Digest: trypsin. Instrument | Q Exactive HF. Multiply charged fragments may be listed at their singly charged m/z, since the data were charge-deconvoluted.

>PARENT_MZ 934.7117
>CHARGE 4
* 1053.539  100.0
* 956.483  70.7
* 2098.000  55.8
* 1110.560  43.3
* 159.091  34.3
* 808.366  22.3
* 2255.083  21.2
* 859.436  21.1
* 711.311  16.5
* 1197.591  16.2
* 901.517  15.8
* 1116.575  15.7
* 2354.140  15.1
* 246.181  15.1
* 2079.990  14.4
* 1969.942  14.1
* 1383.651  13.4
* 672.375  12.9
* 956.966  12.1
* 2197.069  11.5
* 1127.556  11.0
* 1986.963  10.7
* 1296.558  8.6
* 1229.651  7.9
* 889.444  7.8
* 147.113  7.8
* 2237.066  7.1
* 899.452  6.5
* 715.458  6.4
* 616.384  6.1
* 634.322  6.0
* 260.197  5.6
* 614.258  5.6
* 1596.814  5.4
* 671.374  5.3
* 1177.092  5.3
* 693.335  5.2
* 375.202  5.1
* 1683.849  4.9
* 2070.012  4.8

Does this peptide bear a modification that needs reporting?
Yes. Present: carbamidomethylation on C13 and carbamidomethylation on C30.

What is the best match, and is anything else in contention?
KLFNLVGEPSIHC[Carbamidomethyl]TSNDGQVGVWSGPPPQC[Carbamidomethyl]IDVK 0.99

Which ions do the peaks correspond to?
147.113 = y1; 159.091 = immonium W; 246.181 = y2; 375.202 = internal-LFN; 614.258 = internal-PQC[Carbamidomethyl]ID; 616.384 = b5; 634.322 = y5; 693.335 = internal-PPPQC[Carbamidomethyl]I; 711.311 = internal-PPQC[Carbamidomethyl]ID; 859.436 = y7; 899.452 = b16 2+; 901.517 = b8; 956.483 = y8; 956.966 = b17 2+; 1053.539 = y9; 1110.560 = y10; 1127.556 = b21 2+; 1177.092 = b22 2+; 1197.591 = y11; 1596.814 = b14; 1683.849 = b15; 1969.942 = b18; 2070.012 = a19; 2079.990 = b19-H2O; 2098.000 = b19; 2197.069 = b20; 2237.066 = b21-NH3

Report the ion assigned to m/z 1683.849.
m/z 1683.849 represents b15, namely the first 15 residues (KLFNLVGEPSIHCTS), charge 1+.

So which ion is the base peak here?
m/z 1053.539, ion y9, the last 9 residues (PPPQCIDVK), charge 1+.

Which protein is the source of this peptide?
Complement component receptor 1-like protein (Cr1l, A0A9J7G080), residues 202 to 235.